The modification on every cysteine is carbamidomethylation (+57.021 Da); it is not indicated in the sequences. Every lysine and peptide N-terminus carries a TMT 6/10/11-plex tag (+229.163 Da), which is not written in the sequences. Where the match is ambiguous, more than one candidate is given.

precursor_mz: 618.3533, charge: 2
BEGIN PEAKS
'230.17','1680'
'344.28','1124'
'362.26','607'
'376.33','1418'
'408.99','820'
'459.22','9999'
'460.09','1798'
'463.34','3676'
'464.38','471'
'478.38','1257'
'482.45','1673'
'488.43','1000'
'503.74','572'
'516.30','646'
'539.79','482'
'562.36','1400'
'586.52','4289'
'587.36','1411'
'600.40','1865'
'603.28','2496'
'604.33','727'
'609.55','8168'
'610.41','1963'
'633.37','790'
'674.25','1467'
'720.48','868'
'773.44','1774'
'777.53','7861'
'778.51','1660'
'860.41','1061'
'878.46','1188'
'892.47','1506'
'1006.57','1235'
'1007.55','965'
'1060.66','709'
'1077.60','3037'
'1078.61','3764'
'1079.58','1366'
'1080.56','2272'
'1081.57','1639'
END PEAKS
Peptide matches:
#1 NDGSAVSK - 0.99
Modified residues: only the fixed ones
Molecular formula: C46[13C]8H92N12[15N]2O18
Monoisotopic mass: 1234.6923 Da
Error: -0.2 ppm
Matched intensity: 59%
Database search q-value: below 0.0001
Observed mass: 1234.692 Da
Fragment ions:
BEGIN PEAKS
'230.17','1680' ?
'344.28','1124' b1
'362.26','607' ?
'376.33','1418' y1
'408.99','820' ?
'459.22','9999' b2
'460.09','1798' b2 M+1
'463.34','3676' y2
'464.38','471' y2 M+1
'478.38','1257' ?
'482.45','1673' ?
'488.43','1000' ?
'503.74','572' ?
'516.30','646' b3
'539.79','482' ?
'562.36','1400' y3
'586.52','4289' ?
'587.36','1411' ?
'600.40','1865' ?
'603.28','2496' b4
'604.33','727' b4 M+1
'609.55','8168' precursor-18^2
'610.41','1963' ?
'633.37','790' y4
'674.25','1467' b5
'720.48','868' y5
'773.44','1774' b6
'777.53','7861' y6
'778.51','1660' y6 M+1
'860.41','1061' b7
'878.46','1188' ?
'892.47','1506' y7
'1006.57','1235' ?
'1007.55','965' ?
'1060.66','709' ?
'1077.60','3037' ?
'1078.61','3764' ?
'1079.58','1366' ?
'1080.56','2272' ?
'1081.57','1639' ?
END PEAKS

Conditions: The analysed material came from Homo sapiens. Proteolysis was carried out with trypsin. MS/MS on Orbitrap Fusion, fragmentation by CID. Fragment tolerance: 0.5 m/z.